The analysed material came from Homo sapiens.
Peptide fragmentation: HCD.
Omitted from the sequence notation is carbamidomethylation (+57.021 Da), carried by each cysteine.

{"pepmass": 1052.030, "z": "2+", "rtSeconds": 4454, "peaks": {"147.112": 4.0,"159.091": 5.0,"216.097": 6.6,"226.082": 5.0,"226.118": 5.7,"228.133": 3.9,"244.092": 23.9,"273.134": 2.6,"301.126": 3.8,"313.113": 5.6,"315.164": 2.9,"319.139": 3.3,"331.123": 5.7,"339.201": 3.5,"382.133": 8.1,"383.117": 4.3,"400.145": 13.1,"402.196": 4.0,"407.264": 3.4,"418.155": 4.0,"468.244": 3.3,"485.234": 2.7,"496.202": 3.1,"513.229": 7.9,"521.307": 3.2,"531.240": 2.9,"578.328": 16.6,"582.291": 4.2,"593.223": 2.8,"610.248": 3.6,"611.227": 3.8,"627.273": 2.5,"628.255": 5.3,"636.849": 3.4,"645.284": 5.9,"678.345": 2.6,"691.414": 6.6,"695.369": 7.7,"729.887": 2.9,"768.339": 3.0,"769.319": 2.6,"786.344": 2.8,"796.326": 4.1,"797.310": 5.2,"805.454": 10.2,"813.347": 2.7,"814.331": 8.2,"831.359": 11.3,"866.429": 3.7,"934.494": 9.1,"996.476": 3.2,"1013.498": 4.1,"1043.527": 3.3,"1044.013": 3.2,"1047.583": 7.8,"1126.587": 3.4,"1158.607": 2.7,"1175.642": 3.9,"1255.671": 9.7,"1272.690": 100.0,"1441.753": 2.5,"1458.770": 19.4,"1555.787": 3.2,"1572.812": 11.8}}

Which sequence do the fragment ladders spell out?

The neutral mass is 2102.045 Da for the 2+ precursor at m/z 1052.030.

y series, reading in from the C-terminus, initial value water plus a proton (19.018):
y1 147.112: +128.094 = K
y3 407.264: +260.152 = a gap that may be F + L/I (this step gives no order)
y4 521.307: +114.043 = N
y5 578.328: +57.021 = G
y6 691.414: +113.086 = L/I
y7 805.454: +114.040 = N
y8 934.494: +129.040 = E
y9 1047.583: +113.089 = L/I
y10 1175.642: +128.059 = Q
y11 1272.690: +97.048 = P
y12 1458.770: +186.080 = W
y13 1572.812: +114.042 = N
From the last y ion up to MH+: 530.24 = a stretch that the mass alone does not identify

b ladder, read from the N-terminal end, beginning with a proton (1.007):
b2 244.092: +243.085 = a gap that may be D + Q, or E + N, or G + W (this step gives no order)
b3 331.123: +87.031 = S
b4 418.155: +87.032 = S
b5 531.240: +113.085 = L/I
b6 645.284: +114.044 = N
b7 831.359: +186.075 = W

What the steps support is [243.085]SSLNWPQLENLGN[260.152]K; they leave the rest open. Each L may be isoleucine.

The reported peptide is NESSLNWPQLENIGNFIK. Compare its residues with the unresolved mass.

The gap of 243.085 is NE, calculated 243.086.
The gap of 260.152 is FI, calculated 260.152.
Calculated mass 2102.043 Da; observed 2102.045 Da.

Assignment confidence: 99%
Interpreted peaks: 147.11 is y1; 159.09 is W immonium; 216.10 is a2; 226.08 is b2-H2O; 226.12 is int PQ; 228.13 is int LN; 244.09 is b2; 313.11 is b3-H2O; 315.16 is int SLN; 319.14 is int GNF; 331.12 is b3; 339.20 is int PQL; 400.15 is b4-H2O; 402.20 is int SSLN; 407.26 is y3; 418.16 is b4; 468.24 is int PQLE; 485.23 is int QLEN; 513.23 is b5-H2O; 521.31 is y4; 531.24 is b5; 578.33 is y5; 627.27 is b6-H2O; 628.26 is b6-NH3; 636.85 is y11²⁺; 645.28 is b6; 691.41 is y6; 695.37 is int PQLENI; 729.89 is y12²⁺; 805.45 is y7; 813.35 is b7-H2O; 814.33 is b7-NH3; 831.36 is b7; 934.49 is y8; 1047.58 is y9; 1158.61 is y10-NH3; 1175.64 is y10; 1255.67 is y11-NH3; 1272.69 is y11; 1441.75 is y12-NH3; 1458.77 is y12; 1555.79 is y13-NH3; 1572.81 is y13